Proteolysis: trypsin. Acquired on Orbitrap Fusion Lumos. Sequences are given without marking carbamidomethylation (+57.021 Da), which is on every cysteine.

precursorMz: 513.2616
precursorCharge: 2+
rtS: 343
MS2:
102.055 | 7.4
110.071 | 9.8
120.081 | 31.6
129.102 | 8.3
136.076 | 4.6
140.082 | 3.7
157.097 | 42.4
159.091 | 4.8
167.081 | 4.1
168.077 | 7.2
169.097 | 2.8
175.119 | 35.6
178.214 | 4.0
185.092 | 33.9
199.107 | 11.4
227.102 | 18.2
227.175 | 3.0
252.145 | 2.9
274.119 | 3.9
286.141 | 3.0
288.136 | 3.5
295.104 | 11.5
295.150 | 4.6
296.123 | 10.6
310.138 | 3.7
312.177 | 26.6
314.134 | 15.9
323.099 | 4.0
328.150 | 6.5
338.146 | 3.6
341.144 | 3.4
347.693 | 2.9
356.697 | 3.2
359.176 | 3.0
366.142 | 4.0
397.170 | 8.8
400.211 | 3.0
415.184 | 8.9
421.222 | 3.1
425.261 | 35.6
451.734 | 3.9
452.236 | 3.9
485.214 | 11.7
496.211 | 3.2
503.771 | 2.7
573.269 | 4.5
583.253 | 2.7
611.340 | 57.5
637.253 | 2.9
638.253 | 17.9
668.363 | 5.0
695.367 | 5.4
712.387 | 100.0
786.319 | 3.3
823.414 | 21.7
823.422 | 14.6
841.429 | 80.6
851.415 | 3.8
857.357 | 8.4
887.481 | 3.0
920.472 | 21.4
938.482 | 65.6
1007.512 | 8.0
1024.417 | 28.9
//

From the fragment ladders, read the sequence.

With a charge of 2+, the precursor at m/z 513.2616 amounts to 1024.509 Da as a neutral molecule.

y ions in order from the C-terminus, measured from water plus a proton (19.018):
y1 175.119: +156.101 = R
y2 312.177: +137.058 = H
y3 425.261: +113.084 = L/I
y4 611.340: +186.079 = W
y5 712.387: +101.047 = T
y6 841.429: +129.042 = E
y7 938.482: +97.053 = P
What remains between the final y ion and the whole peptide (MH+)? 87.03 = S

b ions read from the N-terminal end; the starting point is a proton (1.007):
b2 185.092: +184.085 = a gap that may be P + S (this step gives no order)
b3 314.134: +129.042 = E
b4 415.184: +101.050 = T

So the match is SPETWIHR, and its mass works out to 1024.509 Da. The masses do not tell L from I, so that choice is not read from the ladders.

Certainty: 99%
Annotation: 102.055 -> imm. E | 110.071 -> imm. H | 157.097 -> a(2) | 159.091 -> imm. W | 167.081 -> b(2)-H2O | 175.119 -> y(1) | 185.092 -> b(2) | 199.107 -> internal PE-CO | 227.102 -> internal PE | 286.141 -> a(3) | 288.136 -> internal TW | 295.150 -> y(2)-NH3 | 296.123 -> b(3)-H2O | 310.138 -> internal PET-H2O | 312.177 -> y(2) | 314.134 -> b(3) | 328.150 -> internal PET | 347.693 -> y(5)-H2O++ | 356.697 -> y(5)++ | 397.170 -> b(4)-H2O | 415.184 -> b(4) | 421.222 -> y(6)++ | 425.261 -> y(3) | 583.253 -> b(5)-H2O | 611.340 -> y(4) | 695.367 -> y(5)-NH3 | 712.387 -> y(5) | 823.422 -> y(6)-H2O | 841.429 -> y(6) | 920.472 -> y(7)-H2O | 938.482 -> y(7)